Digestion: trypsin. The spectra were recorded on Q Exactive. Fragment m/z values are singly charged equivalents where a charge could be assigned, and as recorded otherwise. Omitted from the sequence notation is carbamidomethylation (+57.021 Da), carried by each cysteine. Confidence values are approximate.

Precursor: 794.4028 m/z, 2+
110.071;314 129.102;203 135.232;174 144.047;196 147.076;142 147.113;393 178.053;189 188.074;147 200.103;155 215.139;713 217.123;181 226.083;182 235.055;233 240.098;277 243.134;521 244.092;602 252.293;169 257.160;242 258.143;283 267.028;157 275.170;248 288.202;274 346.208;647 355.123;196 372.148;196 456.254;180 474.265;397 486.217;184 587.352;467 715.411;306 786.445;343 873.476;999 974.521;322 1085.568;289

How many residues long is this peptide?
14 residues in total.

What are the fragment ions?
* 129.102 = y1-H2O
* 147.113 = y1
* 200.103 = internal AQ
* 215.139 = a2
* 243.134 = b2
* 244.092 = internal QD
* 257.160 = y2-H2O
* 258.143 = y2-NH3
* 275.170 = y2
* 346.208 = y3
* 372.148 = internal QDQ
* 456.254 = y4-H2O
* 474.265 = y4
* 486.217 = b4
* 587.352 = y5
* 715.411 = y6
* 786.445 = y7
* 873.476 = y8
* 974.521 = y9
* 1085.568 = y10-NH3

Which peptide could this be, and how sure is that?
LEQDQTSAQLQAQK (confidence 99%)

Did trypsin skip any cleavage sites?
Missed sites: 0.

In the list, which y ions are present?
y1, y2, y3, y4, y5, y6, y7, y8 and y9.